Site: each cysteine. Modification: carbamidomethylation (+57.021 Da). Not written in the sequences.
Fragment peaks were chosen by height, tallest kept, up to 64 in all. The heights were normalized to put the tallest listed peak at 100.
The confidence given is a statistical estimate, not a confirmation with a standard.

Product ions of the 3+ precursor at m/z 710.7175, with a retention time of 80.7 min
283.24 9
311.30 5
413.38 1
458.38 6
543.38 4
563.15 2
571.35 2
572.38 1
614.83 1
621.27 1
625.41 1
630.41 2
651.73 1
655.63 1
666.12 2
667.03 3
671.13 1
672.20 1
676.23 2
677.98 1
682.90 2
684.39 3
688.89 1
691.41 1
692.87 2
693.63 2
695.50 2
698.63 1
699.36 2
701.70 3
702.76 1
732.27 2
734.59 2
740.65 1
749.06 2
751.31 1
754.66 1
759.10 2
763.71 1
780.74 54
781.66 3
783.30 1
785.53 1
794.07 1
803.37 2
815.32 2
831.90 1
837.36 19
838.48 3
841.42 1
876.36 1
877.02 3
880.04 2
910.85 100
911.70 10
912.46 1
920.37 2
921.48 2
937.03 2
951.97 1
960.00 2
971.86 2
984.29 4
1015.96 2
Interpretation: YFFLPVIELTHDPVANVR (prob. 90%)
Modified residues: none | Monoisotopic mass: 2129.1310 Da | Precursor error: -0.1 ppm | Matched intensity: 66% | Protein match: Serine/threonine-protein phosphatase 4 regulatory subunit 4 (Ppp4r4, Q8C0Y0) | Taxon: Mus musculus | Precursor neutral mass: 2129.131 Da | Order taken from the database: P5-R18
Ions assigned: y16++ (910.85) | y14++ (780.74) | y15++ (837.36) | a2 (283.24) | b3 (458.38) | b2 (311.30) | a4 (543.38) | y17++ (984.29)

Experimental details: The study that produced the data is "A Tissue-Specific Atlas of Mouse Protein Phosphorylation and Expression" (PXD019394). Biological source: Mus musculus. Part of a tissue atlas of mouse protein expression and phosphorylation across nine tissues. These runs hold brain protein expression profiled by GeLC-MS, with 12 gel slices, and testis phosphoproteome profiled by SCX fractionation and IMAC enrichment, with 12 fractions each injected twice. Cleaved with trypsin. Spectra were recorded on LTQ Orbitrap using CID fragmentation. Fragment tolerance: 0.5 m/z.